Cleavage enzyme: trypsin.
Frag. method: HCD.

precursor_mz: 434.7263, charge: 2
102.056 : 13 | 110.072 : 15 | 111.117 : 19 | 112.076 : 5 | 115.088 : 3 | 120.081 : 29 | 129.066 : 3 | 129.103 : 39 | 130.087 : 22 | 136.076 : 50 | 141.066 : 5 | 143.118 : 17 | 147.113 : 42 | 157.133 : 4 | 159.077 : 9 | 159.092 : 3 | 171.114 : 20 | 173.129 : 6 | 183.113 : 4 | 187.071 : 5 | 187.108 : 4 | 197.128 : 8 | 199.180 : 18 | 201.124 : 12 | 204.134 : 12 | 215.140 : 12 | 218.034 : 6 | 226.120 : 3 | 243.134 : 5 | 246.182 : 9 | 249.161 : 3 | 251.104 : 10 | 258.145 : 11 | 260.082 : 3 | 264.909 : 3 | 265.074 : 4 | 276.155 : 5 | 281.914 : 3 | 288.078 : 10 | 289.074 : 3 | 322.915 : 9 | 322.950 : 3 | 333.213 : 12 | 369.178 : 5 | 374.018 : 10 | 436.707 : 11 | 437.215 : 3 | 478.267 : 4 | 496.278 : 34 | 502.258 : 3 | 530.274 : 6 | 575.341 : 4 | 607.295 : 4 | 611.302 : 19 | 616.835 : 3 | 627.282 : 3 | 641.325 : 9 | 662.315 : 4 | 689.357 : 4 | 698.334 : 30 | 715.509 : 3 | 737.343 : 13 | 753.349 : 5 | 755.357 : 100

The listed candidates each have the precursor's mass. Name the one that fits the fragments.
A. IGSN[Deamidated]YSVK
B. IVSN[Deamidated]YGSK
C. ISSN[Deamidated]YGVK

Answer: A

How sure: very high
Fragment annotation: 129.103 -> y1-H2O, 130.087 -> y1-NH3, 136.076 -> Y immonium, 143.118 -> a2, 147.113 -> y1, 171.114 -> b2, 187.108 -> int. SV, 246.182 -> y2, 251.104 -> int. YS, 258.145 -> b3, 333.213 -> y3, 369.178 -> y7-H2O++, 478.267 -> y4-H2O, 496.278 -> y4, 611.302 -> y5, 698.334 -> y6, 737.343 -> y7-H2O, 755.357 -> y7